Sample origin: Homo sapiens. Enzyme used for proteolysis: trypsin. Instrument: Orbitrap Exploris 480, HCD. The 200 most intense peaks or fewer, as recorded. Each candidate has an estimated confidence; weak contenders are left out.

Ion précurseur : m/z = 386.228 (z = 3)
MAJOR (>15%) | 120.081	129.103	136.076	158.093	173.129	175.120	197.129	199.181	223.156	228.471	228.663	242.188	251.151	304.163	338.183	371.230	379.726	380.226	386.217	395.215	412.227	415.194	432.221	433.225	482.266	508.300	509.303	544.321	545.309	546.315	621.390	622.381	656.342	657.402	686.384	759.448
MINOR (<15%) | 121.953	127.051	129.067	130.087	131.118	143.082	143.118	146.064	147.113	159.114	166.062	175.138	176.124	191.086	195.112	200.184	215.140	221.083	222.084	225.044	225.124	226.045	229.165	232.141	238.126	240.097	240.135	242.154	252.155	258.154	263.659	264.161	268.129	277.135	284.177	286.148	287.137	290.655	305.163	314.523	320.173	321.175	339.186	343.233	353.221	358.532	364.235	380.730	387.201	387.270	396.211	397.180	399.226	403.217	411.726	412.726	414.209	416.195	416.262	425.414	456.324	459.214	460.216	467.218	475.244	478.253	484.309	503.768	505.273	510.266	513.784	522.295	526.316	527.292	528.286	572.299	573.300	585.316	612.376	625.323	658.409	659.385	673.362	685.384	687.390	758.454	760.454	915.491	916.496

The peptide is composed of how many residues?
The peptide is 9 residues long.

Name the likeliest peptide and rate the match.
LKEIQLQER (prob. 99%)

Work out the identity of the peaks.
158.093 is y1-NH3, 175.120 is y1, 176.124 is y1 13C, 242.188 is b2, 286.148 is y2-H2O, 287.137 is y2-NH3, 304.163 is y2, 305.163 is y2 13C, 343.233 is a3, 353.221 is b3-H2O, 371.230 is b3, 380.226 is p-H2O^3, 414.209 is y3-H2O, 415.194 is y3-NH3, 416.195 is y3-NH3 13C, 432.221 is y3, 433.225 is y3 13C, 484.309 is b4, 513.784 is y8-NH3^2, 522.295 is y8^2, 527.292 is y4-H2O, 528.286 is y4-NH3, 545.309 is y4, 546.315 is y4 13C, 612.376 is b5, 656.342 is y5-NH3, 673.362 is y5, 915.491 is y7, 916.496 is y7 13C

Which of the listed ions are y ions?
y1, y2, y3, y4, y5, y7 and y8.

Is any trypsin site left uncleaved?
The sequence shows 1: after K2.